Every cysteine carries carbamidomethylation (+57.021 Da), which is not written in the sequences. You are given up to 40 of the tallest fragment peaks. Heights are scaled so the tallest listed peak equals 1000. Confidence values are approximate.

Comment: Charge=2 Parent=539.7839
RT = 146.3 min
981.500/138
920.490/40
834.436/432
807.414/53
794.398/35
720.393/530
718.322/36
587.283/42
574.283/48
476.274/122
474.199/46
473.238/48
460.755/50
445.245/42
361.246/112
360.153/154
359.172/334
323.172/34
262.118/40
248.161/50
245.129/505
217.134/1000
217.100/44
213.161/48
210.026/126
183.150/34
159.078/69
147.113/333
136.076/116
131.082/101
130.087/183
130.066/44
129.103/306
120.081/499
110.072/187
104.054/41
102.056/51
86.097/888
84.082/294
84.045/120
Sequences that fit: {"PFNPFDLTK": "99%"}
Modified residues: none
Formula: C52H75N11O14
Intensity explained: 82%
Backbone bonds with an ion: 7 of 8
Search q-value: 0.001
Observed mass: 1077.553 Da
Cleavage: one end was not made by the enzyme
Annotation: 84.082 (imm. K-NH3) | 86.097 (imm. L/I) | 120.081 (imm. F) | 129.103 (y1-H2O) | 130.087 (y1-NH3) | 147.113 (y1) | 217.134 (a2) | 245.129 (b2) | 248.161 (y2) | 262.118 (internal FN) | 359.172 (b3) | 360.153 (internal PFD) | 361.246 (y3) | 473.238 (internal PFDL) | 474.199 (internal NPFD) | 476.274 (y4) | 718.322 (b6) | 720.393 (y6) | 834.436 (y7) | 981.500 (y8)

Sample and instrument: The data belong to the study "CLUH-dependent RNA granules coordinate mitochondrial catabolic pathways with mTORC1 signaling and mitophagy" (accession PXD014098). Sampled organism(s): Mus musculus. Proteins extracted in 4% SDS, acetone precipitated, reduced/alkylated, LysC/trypsin digested, SDB-RPS StageTip desalted; Easy nLC 1000 with 50 cm C18 column, 240 min gradient, Q Exactive Plus DDA top10 HCD; MaxQuant LFQ. Recorded for this sample: material: primary hepatocytes; genotype: liver-specific Cluh knockout. Digestion was done with trypsin. Fragmentation = HCD.